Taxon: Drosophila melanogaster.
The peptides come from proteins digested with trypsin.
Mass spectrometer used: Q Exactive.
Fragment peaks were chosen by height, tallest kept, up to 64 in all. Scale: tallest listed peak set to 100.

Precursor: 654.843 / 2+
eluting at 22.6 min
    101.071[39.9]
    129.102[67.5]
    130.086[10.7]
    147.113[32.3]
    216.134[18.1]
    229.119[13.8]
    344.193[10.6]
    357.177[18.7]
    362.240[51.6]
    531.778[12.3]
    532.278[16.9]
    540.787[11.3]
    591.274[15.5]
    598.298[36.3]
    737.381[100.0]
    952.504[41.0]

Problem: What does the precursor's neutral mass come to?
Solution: That works out to 1307.671 Da: (m/z − 1.00728) × 2.

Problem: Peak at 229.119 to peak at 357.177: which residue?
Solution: That is a gap of 128.058, so it matches glutamine (Q) (residue mass 128.059).

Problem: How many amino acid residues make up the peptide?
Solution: A total of 11 residues.

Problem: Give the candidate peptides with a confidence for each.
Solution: IDQSKPYDSKK, probability 0.99

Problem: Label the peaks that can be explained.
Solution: {"147.113": "y1", "362.240": "y3", "737.381": "y6", "952.504": "y8", "540.787": "y9++", "598.298": "y10++", "229.119": "b2", "357.177": "b3", "129.102": "y1-H2O", "130.086": "y1-NH3", "531.778": "y9-H2O++", "532.278": "y9-NH3++", "216.134": "SK internal", "344.193": "QSK internal", "591.274": "PYDSK internal", "101.071": "imm Q"}

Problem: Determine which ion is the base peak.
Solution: The peak at m/z 737.381 is the ion y6, which here means the last 6 residues (PYDSKK), charge 1+.